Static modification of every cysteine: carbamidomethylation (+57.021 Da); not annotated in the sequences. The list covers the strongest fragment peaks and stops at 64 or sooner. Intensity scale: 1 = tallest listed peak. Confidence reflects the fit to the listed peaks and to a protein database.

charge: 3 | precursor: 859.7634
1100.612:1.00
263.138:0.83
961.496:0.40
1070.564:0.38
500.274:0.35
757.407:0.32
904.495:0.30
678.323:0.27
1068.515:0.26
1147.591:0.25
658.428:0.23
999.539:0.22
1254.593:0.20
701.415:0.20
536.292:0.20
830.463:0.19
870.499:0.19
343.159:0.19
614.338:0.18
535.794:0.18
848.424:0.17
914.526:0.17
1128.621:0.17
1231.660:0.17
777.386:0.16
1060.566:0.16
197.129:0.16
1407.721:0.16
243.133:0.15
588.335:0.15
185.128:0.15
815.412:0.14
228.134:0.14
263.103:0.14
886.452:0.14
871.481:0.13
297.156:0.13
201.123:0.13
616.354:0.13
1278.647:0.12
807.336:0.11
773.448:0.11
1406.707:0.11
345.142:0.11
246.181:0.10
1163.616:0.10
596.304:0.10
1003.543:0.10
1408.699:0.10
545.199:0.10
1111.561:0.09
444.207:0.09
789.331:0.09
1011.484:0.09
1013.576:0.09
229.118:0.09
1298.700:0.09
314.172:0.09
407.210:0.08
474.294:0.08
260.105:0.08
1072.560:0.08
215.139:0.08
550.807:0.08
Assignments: y(3) +MTR (407.210); y(6) +GVD (678.323); y(7) +V (777.386); y(8) +A (848.424); y(9) +Y (1011.484); y(10) +G (1068.515); y(11) +W (1254.593)
Best hit: GGTNVSPAQALDLVWGYAVGVDMTR
Assignment confidence: 90%
Modified residues: none | Formula: C113H177N31O36S | Calculated monoisotopic mass: 2576.2693 Da | Mass error: -0.4 ppm | Matched intensity: 11% | Backbone bonds with an ion: 7 of 24 | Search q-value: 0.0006 | Organism: Cupriavidus metallidurans | Observed mass: 2576.268 Da
Likely interfering peptide: EGNFDMLVTDQVMPVMDGLSLIR (3+), giving y(6) (658.428); y(7) (773.448); b(7) (807.336); y(8) (904.495); y(10) (1100.612); y(11) (1231.660)

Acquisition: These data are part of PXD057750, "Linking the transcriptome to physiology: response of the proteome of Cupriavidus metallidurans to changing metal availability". The analysed material came from Cupriavidus metallidurans CH34. Sample conditions: medium: Tris-buffered mineral salt medium with sodium gluconate. The proteins had been digested by trypsin. Precursors were fragmented using HCD; instrument: Orbitrap Exploris 480.